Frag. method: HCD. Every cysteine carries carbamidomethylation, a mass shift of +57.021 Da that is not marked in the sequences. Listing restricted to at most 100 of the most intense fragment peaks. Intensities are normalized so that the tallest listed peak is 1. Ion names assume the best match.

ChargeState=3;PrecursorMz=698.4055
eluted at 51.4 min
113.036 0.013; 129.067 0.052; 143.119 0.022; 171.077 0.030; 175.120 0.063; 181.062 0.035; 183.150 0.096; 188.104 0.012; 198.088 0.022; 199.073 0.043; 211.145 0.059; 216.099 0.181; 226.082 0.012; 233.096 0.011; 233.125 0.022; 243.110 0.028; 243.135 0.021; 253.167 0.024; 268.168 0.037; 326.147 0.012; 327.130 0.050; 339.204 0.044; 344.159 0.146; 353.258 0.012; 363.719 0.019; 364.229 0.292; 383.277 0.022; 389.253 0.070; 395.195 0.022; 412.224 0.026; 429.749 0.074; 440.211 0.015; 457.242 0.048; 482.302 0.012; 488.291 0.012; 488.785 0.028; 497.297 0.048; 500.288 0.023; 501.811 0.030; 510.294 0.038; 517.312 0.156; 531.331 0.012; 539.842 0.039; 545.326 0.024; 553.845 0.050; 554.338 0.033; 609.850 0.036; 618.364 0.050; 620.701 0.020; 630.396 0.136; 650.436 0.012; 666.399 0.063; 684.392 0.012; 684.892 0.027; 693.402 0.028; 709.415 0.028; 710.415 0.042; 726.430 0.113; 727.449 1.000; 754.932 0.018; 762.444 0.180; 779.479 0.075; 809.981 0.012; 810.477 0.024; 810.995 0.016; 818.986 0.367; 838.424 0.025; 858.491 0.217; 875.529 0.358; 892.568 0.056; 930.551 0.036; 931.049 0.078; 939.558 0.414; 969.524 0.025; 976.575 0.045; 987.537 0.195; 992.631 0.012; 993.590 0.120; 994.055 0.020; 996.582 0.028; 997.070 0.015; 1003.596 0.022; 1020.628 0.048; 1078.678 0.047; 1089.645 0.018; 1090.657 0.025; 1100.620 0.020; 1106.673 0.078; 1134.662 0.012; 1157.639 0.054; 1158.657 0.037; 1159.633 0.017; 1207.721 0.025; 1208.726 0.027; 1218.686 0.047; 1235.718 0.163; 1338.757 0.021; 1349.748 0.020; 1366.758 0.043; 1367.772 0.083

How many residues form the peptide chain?
Length: 18 residues.

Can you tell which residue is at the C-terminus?
R = arginine.

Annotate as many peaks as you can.
175.120: y1, 389.253: y3, 517.312: y4, 630.396: y5, 727.449: y6, 364.229: y6^2, 858.491: y7, 429.749: y7^2, 987.537: y8, 1100.620: y9, 1157.639: y10, 1367.772: y12, 684.392: y12^2, 762.444: y13^2, 818.986: y14^2, 875.529: y15^2, 939.558: y16^2, 996.582: y17^2, 216.099: b2, 344.159: b3, 457.242: b4, 726.430: b6, 363.719: b6^2, 993.590: b9, 497.297: b9^2, 1106.673: b10, 553.845: b10^2, 1235.718: b11, 618.364: b11^2, 1366.758: b12, 500.288: y4-NH3, 969.524: y8-H2O, 809.981: y14-H2O^2, 810.477: y14-NH3^2, 930.551: y16-H2O^2, 931.049: y16-NH3^2, 198.088: b2-H2O, 199.073: b2-NH3, 326.147: b3-H2O, 327.130: b3-NH3, 488.291: b9-H2O^2, 488.785: b9-NH3^2, 1089.645: b10-NH3, 545.326: b10-NH3^2, 1218.686: b11-NH3, 609.850: b11-NH3^2, 188.104: a2, 1078.678: a10, 1207.721: a11, 1338.757: a12, 183.150: int. PL-CO, 211.145: int. PL, 243.110: int. NQ, 243.135: int. IE, 268.168: int. PLG, 339.204: int. PLQ, 383.277: int. LLR, 510.294: int. PLGIE, 1208.726: a11 iso1

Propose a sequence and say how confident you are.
{"TNQLLRPLGIEMPLQTLR": "99%"}